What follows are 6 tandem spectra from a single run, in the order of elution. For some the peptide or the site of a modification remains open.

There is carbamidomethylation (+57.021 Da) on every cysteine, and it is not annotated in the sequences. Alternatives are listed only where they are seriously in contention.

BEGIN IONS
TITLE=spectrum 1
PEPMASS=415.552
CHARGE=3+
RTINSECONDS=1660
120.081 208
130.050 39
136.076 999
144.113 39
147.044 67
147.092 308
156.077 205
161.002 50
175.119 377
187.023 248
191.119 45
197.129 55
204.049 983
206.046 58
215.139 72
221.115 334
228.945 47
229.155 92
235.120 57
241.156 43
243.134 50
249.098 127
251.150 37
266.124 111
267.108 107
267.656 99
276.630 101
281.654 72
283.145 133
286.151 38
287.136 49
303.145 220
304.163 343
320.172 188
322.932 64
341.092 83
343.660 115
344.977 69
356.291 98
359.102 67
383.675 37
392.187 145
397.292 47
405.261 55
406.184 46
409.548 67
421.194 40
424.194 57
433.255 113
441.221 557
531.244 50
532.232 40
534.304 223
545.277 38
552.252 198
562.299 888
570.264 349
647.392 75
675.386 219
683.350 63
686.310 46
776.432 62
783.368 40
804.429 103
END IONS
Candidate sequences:
1) YRLEIEHER	0.98
Ions assigned:
imm. Y 136.076
y1+ 175.119
internal-LE-CO 215.139
y3++ 221.115
internal-LE 243.134
internal-EH-H2O 249.098
internal-EH 267.108
y4-H2O++ 276.630
b4++ 281.654
y2-H2O+ 286.151
y2-NH3+ 287.136
b2-NH3+ 303.145
y2+ 304.163
b2+ 320.172
a3+ 405.261
precursor-H2O+++ 409.548
y3-NH3+ 424.194
b3+ 433.255
y3+ 441.221
a4+ 534.304
b4-NH3+ 545.277
y4-H2O+ 552.252
b4+ 562.299
y4+ 570.264
a5+ 647.392
b5+ 675.386
y5+ 683.350
a6+ 776.432
b6+ 804.429

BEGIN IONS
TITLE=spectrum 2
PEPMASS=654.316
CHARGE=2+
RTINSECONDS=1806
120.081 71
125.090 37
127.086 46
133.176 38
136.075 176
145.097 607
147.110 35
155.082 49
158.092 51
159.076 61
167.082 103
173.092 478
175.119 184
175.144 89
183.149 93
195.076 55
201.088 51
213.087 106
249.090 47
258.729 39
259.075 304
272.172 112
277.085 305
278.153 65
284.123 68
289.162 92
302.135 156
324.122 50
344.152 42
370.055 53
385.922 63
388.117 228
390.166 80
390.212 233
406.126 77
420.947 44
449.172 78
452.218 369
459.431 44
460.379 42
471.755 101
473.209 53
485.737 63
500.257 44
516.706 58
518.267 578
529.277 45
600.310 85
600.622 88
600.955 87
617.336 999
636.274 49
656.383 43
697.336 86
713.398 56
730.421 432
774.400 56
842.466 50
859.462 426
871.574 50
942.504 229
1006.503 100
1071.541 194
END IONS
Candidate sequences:
1) TAEM[Oxidation]EIVQTNR	0.99
Ions assigned:
a2+ 145.097
b2-H2O+ 155.082
y1-NH3+ 158.092
b2+ 173.092
y1+ 175.119
internal-AE 201.088
internal-EM[Oxidation]-CO 249.090
internal-EM[Oxidation]-H2O 259.075
internal-EM[Oxidation] 277.085
b3-H2O+ 284.123
y2+ 289.162
b3+ 302.135
internal-EM[Oxidation]E-H2O 388.117
internal-M[Oxidation]EI 390.166
y3+ 390.212
internal-EM[Oxidation]E 406.126
b4+ 449.172
y4-H2O+ 500.257
y4+ 518.267
y5-NH3+ 600.310
y5+ 617.336
y6-NH3+ 713.398
y6+ 730.421
y7+ 859.462
y8-CH4SO+ 942.504
y8+ 1006.503
y9-CH4SO+ 1071.541

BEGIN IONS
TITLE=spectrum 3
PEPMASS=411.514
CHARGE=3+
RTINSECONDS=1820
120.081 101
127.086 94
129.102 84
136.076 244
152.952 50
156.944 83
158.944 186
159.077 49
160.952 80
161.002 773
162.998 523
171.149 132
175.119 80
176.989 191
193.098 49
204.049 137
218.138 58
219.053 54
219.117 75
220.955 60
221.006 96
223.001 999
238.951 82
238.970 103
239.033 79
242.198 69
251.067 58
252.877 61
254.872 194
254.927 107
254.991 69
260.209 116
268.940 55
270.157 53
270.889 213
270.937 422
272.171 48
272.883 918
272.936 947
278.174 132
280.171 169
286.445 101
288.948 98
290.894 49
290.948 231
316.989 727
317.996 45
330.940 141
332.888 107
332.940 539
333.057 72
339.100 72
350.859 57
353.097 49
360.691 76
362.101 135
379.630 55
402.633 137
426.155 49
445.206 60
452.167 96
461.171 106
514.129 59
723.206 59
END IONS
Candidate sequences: unassigned

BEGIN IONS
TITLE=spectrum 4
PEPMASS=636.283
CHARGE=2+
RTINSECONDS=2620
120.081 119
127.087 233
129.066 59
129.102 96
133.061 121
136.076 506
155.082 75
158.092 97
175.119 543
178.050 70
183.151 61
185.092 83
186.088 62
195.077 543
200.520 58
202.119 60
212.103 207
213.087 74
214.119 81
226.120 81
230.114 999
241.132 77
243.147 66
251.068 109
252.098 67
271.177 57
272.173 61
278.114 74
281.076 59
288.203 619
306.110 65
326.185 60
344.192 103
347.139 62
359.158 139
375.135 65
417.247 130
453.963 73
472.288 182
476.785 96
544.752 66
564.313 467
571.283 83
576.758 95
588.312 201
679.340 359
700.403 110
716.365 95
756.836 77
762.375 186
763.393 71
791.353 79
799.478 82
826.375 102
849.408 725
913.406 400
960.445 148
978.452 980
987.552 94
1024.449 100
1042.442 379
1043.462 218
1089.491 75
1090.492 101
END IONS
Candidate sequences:
1) TQESM[Oxidation]DFELR	0.99
Ions assigned:
imm. F 120.081
y1-NH3+ 158.092
y1+ 175.119
a2+ 202.119
b2-H2O+ 212.103
b2-NH3+ 213.087
b2+ 230.114
y2-NH3+ 271.177
y2+ 288.203
b3+ 359.158
y3+ 417.247
y4+ 564.313
y9-H2O++ 576.758
y5+ 679.340
y6-CH4SO+ 762.375
y6+ 826.375
y7-CH4SO+ 849.408
y7+ 913.406
y8-CH4SO+ 978.452
y8-H2O+ 1024.449
y8+ 1042.442

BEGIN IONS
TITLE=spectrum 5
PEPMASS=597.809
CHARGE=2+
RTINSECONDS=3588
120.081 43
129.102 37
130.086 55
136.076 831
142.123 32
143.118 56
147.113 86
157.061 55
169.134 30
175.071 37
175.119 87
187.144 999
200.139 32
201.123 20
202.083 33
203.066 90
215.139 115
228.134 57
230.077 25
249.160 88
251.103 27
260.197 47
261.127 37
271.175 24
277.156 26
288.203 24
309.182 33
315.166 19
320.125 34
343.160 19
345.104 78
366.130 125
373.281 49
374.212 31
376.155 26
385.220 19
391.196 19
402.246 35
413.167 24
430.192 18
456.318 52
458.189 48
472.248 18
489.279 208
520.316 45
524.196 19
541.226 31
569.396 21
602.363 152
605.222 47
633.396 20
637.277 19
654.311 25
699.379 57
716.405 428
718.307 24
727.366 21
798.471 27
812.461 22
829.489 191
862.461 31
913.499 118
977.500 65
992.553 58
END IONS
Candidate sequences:
1) SDYLNLSNIR	0.99
Ions assigned:
imm. Y 136.076
a2+ 175.071
y1+ 175.119
internal-LN-CO 200.139
internal-LS 201.123
internal-SN 202.083
b2+ 203.066
internal-LN 228.134
internal-YL-CO 249.160
y2-NH3+ 271.175
internal-YL 277.156
y2+ 288.203
internal-NLS 315.166
b3+ 366.130
y3-NH3+ 385.220
internal-YLN 391.196
y3+ 402.246
y4-NH3+ 472.248
y4+ 489.279
y5+ 602.363
y6-NH3+ 699.379
y6+ 716.405
y7-NH3+ 812.461
y7+ 829.489
y8+ 992.553

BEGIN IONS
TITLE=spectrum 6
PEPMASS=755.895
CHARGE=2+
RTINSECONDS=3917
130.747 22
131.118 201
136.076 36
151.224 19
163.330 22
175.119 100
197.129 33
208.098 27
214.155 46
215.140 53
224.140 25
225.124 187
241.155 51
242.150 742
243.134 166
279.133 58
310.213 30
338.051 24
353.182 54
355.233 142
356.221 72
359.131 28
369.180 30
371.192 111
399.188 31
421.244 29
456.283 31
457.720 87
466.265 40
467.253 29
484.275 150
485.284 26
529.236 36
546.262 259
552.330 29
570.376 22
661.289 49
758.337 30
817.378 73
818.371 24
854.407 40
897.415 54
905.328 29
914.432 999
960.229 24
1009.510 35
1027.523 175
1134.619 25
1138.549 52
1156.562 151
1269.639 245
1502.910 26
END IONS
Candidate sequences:
1) IQIELPGVDNQER	0.98
Ions assigned:
y1+ 175.119
a2+ 214.155
internal-IE-CO 215.140
b2-H2O+ 224.140
b2-NH3+ 225.124
b2+ 242.150
internal-IE 243.134
internal-QIE-H2O 353.182
b3+ 355.233
internal-QIE 371.192
a4+ 456.283
y8++ 457.720
b4-H2O+ 466.265
b4-NH3+ 467.253
b4+ 484.275
y4-NH3+ 529.236
y4+ 546.262
y5+ 661.289
y7+ 817.378
y8+ 914.432
y9-H2O+ 1009.510
y9+ 1027.523
y10-H2O+ 1138.549
y10+ 1156.562
y11+ 1269.639

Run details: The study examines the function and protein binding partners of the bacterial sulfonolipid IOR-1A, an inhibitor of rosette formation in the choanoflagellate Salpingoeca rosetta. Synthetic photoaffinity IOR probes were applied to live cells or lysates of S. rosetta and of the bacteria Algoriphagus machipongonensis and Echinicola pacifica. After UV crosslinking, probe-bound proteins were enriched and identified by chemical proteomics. Protease: trypsin.